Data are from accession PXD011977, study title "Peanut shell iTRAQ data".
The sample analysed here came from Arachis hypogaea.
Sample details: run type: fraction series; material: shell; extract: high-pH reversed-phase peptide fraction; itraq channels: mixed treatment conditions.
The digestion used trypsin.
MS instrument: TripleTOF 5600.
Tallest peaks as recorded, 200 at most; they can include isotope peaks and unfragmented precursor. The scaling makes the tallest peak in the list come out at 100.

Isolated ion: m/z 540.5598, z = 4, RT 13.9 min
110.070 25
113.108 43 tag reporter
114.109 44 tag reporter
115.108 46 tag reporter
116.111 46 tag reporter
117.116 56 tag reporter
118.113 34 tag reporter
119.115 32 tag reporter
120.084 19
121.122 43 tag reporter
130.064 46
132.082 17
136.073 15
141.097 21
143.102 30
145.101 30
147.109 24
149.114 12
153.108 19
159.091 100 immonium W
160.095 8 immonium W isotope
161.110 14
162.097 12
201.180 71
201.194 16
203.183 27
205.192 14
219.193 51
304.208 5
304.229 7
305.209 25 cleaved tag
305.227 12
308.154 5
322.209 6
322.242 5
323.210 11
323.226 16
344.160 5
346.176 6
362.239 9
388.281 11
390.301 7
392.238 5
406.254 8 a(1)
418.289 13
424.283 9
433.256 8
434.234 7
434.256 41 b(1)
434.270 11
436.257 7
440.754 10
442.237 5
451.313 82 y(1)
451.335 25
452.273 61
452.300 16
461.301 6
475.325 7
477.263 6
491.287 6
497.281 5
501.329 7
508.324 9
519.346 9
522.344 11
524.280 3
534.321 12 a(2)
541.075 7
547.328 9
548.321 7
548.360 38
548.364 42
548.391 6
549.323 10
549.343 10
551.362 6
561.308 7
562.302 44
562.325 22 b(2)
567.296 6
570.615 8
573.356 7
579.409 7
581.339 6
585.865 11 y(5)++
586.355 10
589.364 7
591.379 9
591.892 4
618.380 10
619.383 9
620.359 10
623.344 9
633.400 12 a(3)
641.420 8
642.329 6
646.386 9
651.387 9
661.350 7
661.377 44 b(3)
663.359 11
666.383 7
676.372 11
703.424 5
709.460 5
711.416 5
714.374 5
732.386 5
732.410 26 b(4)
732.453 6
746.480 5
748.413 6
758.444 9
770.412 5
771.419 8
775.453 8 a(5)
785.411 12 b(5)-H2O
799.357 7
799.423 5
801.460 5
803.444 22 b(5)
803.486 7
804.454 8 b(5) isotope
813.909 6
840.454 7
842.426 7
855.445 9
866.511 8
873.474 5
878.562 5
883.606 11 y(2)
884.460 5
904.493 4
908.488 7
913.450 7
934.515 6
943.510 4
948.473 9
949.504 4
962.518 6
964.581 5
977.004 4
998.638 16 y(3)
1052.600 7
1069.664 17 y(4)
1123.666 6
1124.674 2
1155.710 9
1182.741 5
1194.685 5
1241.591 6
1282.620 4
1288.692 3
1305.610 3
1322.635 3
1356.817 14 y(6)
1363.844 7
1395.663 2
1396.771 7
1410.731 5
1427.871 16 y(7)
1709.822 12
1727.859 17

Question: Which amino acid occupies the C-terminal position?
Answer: Lysine [K].

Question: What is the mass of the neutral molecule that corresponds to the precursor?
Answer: 2158.210 Da, calculated as (m/z − 1.00728) × 4.

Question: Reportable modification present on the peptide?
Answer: Yes, report an iTRAQ 8-plex tag on the N-terminus, an iTRAQ 8-plex tag on K10 and an iTRAQ 8-plex tag on K11.

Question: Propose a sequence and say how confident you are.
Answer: [+304.2054]-EQVAAWTADK[+304.2054]K[+304.2054] 99%

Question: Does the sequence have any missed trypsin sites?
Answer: Yes, 1: after K10.

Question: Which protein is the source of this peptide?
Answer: Ubiquitin carboxyl-terminal hydrolase (Ahy_A08g040170, A0A445BYR5), residues 151 to 161 (other genes whose proteins hold it: 1).

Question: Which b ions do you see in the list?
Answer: b1, b2, b3, b4 and b5.

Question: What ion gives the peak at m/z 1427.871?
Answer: At m/z 1427.871: y(7), corresponding to the last 7 residues (AWTADKK), charge 1+.